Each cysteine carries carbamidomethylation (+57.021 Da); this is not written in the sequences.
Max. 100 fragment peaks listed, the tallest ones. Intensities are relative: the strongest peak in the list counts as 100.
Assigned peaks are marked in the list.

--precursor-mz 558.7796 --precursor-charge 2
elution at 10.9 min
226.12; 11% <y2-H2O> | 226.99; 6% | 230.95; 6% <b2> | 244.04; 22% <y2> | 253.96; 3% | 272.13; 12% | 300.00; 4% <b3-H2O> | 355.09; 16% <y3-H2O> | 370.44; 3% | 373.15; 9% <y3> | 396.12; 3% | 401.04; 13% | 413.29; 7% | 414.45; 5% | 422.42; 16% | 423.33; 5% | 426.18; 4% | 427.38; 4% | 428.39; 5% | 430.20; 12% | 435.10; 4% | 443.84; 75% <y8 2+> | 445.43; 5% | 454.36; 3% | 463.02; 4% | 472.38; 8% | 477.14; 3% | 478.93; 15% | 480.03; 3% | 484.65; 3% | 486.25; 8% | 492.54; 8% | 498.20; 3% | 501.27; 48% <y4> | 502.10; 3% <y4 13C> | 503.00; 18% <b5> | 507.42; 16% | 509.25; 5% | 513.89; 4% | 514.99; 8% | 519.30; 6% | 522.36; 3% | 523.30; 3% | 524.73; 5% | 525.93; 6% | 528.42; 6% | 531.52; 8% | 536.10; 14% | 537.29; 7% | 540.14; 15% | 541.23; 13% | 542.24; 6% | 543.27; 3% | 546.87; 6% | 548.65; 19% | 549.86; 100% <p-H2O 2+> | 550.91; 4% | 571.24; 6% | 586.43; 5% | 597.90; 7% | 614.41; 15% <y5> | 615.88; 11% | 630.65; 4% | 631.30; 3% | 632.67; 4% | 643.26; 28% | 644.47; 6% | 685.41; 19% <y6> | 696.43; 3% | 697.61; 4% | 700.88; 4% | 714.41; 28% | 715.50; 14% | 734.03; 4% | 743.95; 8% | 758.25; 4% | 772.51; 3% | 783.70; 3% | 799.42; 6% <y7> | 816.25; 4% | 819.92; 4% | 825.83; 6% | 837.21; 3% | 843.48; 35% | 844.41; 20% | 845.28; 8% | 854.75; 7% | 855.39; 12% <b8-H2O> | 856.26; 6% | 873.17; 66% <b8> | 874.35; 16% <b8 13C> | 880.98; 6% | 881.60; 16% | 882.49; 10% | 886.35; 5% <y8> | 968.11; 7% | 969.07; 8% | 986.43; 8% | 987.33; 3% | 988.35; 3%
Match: DDSNALKEPK
Posterior probability: 0.99
Modifications: none; Chemical formula: C46H77N13O19; Precursor mass error: -1.1 ppm; Cleavages seen: 7 of 9; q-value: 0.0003

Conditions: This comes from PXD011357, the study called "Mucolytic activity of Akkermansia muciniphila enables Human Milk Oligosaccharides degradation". Species of origin: Akkermansia muciniphila ATCC BAA-835. Cell pellets lysed in SDS/DTT buffer by sonication; 40 µg protein run on a Bis-Tris gel, each lane cut into 3 slices, in-gel trypsin digestion; nLC-MS/MS on LTQ-Orbitrap XL, MaxQuant label-free quantification. Experimental condition: strain: Muc T (ATCC BAA-835); material: cells; genotype: wild type; medium: basal medium with 0.5% purified mucin; time: 15 h. The enzyme used for digestion was trypsin. Fragmentation: CID. Fragment m/z values are accurate only to about 0.5.